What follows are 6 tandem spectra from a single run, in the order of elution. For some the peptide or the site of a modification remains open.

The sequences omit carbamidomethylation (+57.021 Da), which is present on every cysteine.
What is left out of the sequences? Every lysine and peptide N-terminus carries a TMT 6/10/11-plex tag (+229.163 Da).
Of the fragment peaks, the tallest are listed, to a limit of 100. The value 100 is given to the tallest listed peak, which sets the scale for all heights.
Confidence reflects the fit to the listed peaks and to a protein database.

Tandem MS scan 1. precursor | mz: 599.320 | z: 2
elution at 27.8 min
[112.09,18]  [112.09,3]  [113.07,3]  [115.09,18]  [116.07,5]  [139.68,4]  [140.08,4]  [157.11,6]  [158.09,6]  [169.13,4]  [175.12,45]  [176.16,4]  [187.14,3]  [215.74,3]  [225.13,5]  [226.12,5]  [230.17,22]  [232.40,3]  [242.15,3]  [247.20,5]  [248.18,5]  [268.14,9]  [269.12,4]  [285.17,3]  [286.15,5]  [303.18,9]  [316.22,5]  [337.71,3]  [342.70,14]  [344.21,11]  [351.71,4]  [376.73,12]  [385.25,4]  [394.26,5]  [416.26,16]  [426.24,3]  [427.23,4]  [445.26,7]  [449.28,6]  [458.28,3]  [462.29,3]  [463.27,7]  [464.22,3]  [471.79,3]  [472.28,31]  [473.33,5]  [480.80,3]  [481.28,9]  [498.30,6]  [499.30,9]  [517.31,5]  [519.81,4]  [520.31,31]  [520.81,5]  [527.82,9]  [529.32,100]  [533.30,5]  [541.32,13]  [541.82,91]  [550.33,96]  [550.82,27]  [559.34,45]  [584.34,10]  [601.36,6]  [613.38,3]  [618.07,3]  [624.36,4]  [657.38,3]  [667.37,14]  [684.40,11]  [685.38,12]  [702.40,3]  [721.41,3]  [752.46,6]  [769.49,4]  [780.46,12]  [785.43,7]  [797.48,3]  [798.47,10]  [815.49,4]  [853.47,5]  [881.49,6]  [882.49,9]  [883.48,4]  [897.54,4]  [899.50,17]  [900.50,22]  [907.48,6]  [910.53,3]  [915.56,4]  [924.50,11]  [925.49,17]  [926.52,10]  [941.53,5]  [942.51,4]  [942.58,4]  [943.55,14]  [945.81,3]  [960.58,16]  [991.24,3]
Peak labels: [(175.12, "y1+ +R"), (303.18, "y2+ +Q"), (416.26, "y3+ +I"), (344.21, "b1+ +N"), (445.26, "b2+ +T"), (601.36, "b3+ +R"), (157.11, "y1-H2O+"), (158.09, "y1-NH3+"), (285.17, "y2-H2O+"), (286.15, "y2-NH3+"), (499.30, "y4-H3PO4+"), (584.34, "b3-NH3+"), (684.40, "b4-H3PO4+"), (342.70, "b4-H3PO4++"), (797.48, "b5-H3PO4+"), (463.27, "b6-H3PO4++"), (316.22, "a1+"), (550.33, "precursor-H3PO4++"), (112.09, "R-NH3 immonium"), (230.17, "whole tag")]
Match: NTRT[+79.9663]IQR
Match confidence: 99%

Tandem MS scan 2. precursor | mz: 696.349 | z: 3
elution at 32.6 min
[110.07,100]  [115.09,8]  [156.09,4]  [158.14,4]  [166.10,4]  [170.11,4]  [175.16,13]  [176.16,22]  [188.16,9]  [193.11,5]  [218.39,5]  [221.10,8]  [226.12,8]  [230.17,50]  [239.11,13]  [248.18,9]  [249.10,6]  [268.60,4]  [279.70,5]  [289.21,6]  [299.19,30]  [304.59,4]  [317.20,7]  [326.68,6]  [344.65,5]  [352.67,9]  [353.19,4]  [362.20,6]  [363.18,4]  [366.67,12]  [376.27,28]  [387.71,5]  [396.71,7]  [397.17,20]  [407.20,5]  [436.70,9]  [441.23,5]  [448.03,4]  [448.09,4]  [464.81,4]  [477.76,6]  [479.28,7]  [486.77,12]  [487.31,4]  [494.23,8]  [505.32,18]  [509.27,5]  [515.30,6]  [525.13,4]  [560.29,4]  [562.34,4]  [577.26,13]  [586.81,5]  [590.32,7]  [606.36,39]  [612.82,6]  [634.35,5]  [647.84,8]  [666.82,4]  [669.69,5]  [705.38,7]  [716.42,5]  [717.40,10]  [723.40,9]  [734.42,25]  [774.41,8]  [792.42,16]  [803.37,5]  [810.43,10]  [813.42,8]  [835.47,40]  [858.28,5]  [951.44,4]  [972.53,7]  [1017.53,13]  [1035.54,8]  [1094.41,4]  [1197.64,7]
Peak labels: [(376.27, "y1+ +K"), (505.32, "y2+ +E"), (606.36, "y3+ +T"), (734.42, "y4+ +Q"), (835.47, "y5+ +T"), (972.53, "y6+ +H"), (486.77, "y6++"), (1197.64, "y8+ +PQ"), (397.17, "b1+ +S[+79.9663]"), (366.67, "b4++ +PTH"), (803.37, "b5+ +A"), (494.23, "b7++ +SP"), (487.31, "y2-H2O+"), (716.42, "y4-H2O+"), (717.40, "y4-NH3+"), (477.76, "y6-H2O++"), (590.32, "y8-H2O++"), (577.26, "b3-H2O+"), (634.35, "b4-H3PO4+"), (705.38, "b5-H3PO4+"), (353.19, "b5-H3PO4++"), (792.42, "b6-H3PO4+"), (396.71, "b6-H3PO4++"), (436.70, "b6-H2O++"), (1017.53, "b8-H3PO4+"), (509.27, "b8-H3PO4++"), (221.10, "int. TH-H2O"), (226.12, "int. PQ"), (239.11, "int. TH"), (363.18, "int. PQH"), (407.20, "int. PTHA"), (110.07, "H immonium"), (230.17, "whole tag")]
Match: S[+79.9663]PTHASPQHTQTEK
Match confidence: 70%
Lower-ranked matches: SPTHAS[+79.9663]PQHTQTEK - 25%

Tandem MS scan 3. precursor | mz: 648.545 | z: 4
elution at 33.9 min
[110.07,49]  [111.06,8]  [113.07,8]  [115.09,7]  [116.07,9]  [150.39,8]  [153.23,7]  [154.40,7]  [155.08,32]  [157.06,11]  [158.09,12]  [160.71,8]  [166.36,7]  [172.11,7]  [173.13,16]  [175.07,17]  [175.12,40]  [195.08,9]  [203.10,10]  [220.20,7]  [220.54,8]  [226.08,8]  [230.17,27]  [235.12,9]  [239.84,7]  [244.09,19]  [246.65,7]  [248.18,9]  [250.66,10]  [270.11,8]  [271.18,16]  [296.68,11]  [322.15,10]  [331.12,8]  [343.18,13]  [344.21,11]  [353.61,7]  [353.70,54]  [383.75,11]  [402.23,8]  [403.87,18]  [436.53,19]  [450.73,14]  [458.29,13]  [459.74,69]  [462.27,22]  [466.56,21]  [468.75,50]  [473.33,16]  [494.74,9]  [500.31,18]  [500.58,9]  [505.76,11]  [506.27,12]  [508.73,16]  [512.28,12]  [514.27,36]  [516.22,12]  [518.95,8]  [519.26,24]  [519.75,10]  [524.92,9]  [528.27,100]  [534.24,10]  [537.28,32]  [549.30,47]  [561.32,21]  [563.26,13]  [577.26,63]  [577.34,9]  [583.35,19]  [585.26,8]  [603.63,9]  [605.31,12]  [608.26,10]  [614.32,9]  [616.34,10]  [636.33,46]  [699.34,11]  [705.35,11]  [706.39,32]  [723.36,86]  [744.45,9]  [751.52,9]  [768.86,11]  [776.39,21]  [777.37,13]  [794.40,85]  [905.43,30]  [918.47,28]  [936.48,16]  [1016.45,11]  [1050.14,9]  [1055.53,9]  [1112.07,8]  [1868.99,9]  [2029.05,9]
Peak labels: [(175.12, "y1+ +R"), (462.27, "y4+ +SSL"), (549.30, "y5+ +S"), (636.33, "y6+ +S"), (723.36, "y7+ +S"), (794.40, "y8+ +A"), (344.21, "b1+ +N"), (500.31, "b2+ +R"), (250.66, "b2++"), (1016.45, "b6+"), (508.73, "b6++"), (577.26, "b7++ +H"), (436.53, "b9+++ +PG"), (158.09, "y1-NH3+"), (271.18, "y2-NH3+"), (705.35, "y7-H2O+"), (776.39, "y8-H2O+"), (777.37, "y8-NH3+"), (905.43, "y9-NH3+"), (706.39, "b4-H3PO4+"), (353.70, "b4-H3PO4++"), (402.23, "b5-H3PO4++"), (918.47, "b6-H3PO4+"), (459.74, "b6-H3PO4++"), (1055.53, "b7-H3PO4+"), (528.27, "b7-H3PO4++"), (605.31, "b9-H3PO4++"), (699.34, "b11-H3PO4++"), (155.08, "int. PG"), (157.06, "int. SS-H2O"), (175.07, "int. SS"), (235.12, "int. HP"), (110.07, "H immonium"), (230.17, "whole tag")]
Match: NRHS[+79.9663]PDHPGMGSSQASSSSSLR
Match confidence: 99%

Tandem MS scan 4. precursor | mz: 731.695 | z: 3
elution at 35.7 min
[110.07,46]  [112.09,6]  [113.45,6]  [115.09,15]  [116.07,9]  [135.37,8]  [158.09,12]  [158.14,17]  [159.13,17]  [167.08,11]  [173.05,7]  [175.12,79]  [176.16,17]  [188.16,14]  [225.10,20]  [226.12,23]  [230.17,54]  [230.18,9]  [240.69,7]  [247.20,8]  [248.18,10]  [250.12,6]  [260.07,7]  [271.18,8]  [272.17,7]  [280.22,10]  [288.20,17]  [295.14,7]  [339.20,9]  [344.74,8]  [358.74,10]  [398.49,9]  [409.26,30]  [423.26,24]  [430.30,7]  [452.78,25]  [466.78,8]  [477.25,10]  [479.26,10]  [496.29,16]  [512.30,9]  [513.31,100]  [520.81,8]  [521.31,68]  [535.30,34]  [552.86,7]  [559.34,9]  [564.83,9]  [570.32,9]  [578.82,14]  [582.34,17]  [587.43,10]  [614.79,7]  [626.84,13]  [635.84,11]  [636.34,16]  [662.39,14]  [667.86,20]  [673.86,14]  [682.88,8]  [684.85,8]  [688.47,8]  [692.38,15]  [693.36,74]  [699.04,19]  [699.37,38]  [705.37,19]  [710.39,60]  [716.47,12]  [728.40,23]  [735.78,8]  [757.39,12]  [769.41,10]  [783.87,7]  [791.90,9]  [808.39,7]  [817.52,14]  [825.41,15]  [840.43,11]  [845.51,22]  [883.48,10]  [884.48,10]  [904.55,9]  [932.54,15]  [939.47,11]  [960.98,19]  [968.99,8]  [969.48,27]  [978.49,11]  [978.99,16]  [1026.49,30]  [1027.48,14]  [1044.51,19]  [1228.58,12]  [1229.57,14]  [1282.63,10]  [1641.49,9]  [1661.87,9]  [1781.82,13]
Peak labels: [(175.12, "y1+ +R"), (288.20, "y2+ +I"), (513.31, "y4+ +PQ"), (587.43, "b1+ +K"), (716.47, "b2+ +E"), (358.74, "b2++"), (845.51, "b3+ +E"), (423.26, "b3++"), (932.54, "b4+ +S"), (466.78, "b4++"), (535.30, "b5++ +H"), (578.82, "b6++ +S"), (635.84, "b7++ +N"), (693.36, "b8++ +D"), (757.39, "b9++ +Q"), (158.09, "y1-NH3+"), (271.18, "y2-NH3+"), (496.29, "y4-NH3+"), (582.34, "y5-H3PO4+"), (710.39, "y6-H3PO4+"), (825.41, "y7-H3PO4+"), (939.47, "y8-H3PO4+"), (1026.49, "y9-H3PO4+"), (626.84, "b7-H2O++"), (791.90, "b10-H3PO4++"), (840.43, "b11-H3PO4++"), (817.52, "a3+"), (904.55, "a4+"), (699.04, "precursor-H3PO4+++"), (225.10, "int. SH"), (226.12, "int. PQ"), (339.20, "int. PQI"), (110.07, "H immonium"), (112.09, "R-NH3 immonium"), (230.17, "whole tag"), (636.34, "b7++ M+1"), (699.37, "precursor-H3PO4+++ M+1")]
Match: KEESHSNDQS[+79.9663]PQIR
Match confidence: 99%

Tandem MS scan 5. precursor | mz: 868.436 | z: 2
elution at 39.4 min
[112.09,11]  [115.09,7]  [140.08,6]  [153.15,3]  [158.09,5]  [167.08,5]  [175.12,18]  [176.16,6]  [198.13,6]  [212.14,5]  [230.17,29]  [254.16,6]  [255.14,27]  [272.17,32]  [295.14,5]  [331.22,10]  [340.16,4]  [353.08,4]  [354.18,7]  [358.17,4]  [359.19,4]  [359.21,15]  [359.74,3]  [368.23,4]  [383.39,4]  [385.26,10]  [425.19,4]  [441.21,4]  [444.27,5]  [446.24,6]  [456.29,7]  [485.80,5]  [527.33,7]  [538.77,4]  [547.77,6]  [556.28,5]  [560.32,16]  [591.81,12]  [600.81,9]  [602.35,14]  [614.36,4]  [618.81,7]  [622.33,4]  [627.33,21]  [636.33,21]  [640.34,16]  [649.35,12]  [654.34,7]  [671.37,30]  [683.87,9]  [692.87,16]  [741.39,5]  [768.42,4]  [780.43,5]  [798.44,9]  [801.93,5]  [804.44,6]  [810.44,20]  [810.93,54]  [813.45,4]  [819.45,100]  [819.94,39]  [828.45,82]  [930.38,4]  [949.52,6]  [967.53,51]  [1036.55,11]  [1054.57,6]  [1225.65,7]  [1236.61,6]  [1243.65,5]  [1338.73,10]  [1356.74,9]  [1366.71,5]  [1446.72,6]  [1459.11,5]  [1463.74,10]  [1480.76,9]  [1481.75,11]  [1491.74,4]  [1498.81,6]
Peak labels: [(175.12, "y1+ +R"), (272.17, "y2+ +P"), (385.26, "y3+ +L"), (456.29, "y4+ +A"), (527.33, "y5+ +A"), (614.36, "y6+ +S"), (967.53, "y9+ +PQQ"), (359.21, "b1+ +E"), (446.24, "b2+ +S"), (602.35, "b3+ +R"), (158.09, "y1-NH3+"), (254.16, "y2-H2O+"), (255.14, "y2-NH3+"), (368.23, "y3-NH3+"), (949.52, "y9-H2O+"), (1036.55, "y10-H3PO4+"), (640.34, "y12-H3PO4++"), (671.37, "b4-H3PO4+"), (768.42, "b5-H3PO4+"), (556.28, "b8-H3PO4++"), (591.81, "b9-H3PO4++"), (627.33, "b10-H3PO4++"), (1366.71, "b11-H3PO4+"), (683.87, "b11-H3PO4++"), (331.22, "a1+"), (819.45, "precursor-H3PO4++"), (354.18, "int. PQQ"), (358.17, "int. QSAA"), (441.21, "int. PQQS"), (112.09, "R-NH3 immonium"), (230.17, "whole tag")]
Match: ESRS[+79.9663]PQQSAALPR
Match confidence: 99%

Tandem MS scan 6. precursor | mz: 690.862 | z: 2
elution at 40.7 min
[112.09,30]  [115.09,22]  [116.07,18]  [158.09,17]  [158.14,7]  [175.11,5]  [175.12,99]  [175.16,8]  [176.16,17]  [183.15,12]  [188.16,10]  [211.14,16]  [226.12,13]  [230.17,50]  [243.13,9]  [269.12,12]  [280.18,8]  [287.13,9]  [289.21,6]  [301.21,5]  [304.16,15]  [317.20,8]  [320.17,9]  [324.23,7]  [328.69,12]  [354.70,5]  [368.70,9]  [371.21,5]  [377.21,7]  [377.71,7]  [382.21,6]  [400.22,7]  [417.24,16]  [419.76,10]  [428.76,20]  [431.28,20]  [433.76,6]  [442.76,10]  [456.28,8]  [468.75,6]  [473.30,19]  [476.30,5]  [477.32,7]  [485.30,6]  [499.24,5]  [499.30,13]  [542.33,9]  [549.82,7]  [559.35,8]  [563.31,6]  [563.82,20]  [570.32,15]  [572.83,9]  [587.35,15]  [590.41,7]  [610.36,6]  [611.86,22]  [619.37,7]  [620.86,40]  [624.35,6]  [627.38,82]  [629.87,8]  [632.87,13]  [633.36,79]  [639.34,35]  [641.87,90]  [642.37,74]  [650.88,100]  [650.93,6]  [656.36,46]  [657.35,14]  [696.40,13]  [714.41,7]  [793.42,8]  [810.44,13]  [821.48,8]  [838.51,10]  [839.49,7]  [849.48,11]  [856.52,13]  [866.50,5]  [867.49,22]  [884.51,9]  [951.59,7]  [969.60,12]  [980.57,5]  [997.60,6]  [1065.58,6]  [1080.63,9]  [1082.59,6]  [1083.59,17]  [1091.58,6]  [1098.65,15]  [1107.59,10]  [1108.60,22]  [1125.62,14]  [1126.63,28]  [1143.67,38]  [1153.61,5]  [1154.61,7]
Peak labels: [(175.12, "y1+ +R"), (304.16, "y2+ +E"), (417.24, "y3+ +L"), (627.38, "y5+ +PL"), (317.20, "b1+ +S"), (473.30, "b2+ +R"), (587.35, "b3+ +N"), (158.09, "y1-NH3+"), (287.13, "y2-NH3+"), (400.22, "y3-NH3+"), (610.36, "y5-NH3+"), (696.40, "y6-H3PO4+"), (810.44, "y7-H3PO4+"), (456.28, "b2-NH3+"), (570.32, "b3-NH3+"), (656.36, "b4-H3PO4+"), (328.69, "b4-H3PO4++"), (377.21, "b5-H3PO4++"), (866.50, "b6-H3PO4+"), (433.76, "b6-H3PO4++"), (289.21, "a1+"), (559.35, "a3+"), (641.87, "precursor-H3PO4++"), (324.23, "int. PLL"), (112.09, "R-NH3 immonium"), (230.17, "whole tag")]
Match: SRNS[+79.9663]PLLER
Match confidence: 99%

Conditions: The sample was obtained from Homo sapiens. Phosphoproteomics of three human biliary tract cancer cell lines treated briefly with the LAT1 inhibitor JPH203 versus untreated controls. Cells were treated for 15 or 30 minutes to find immediate phosphorylation signaling changes. The sample: material: biliary tract cancer cells; strain: KKU-055; time: 30 min; extract: Fe(III)-IMAC phosphopeptide enrichment. enzyme=trypsin. Tandem mass spectra were obtained on Q Exactive.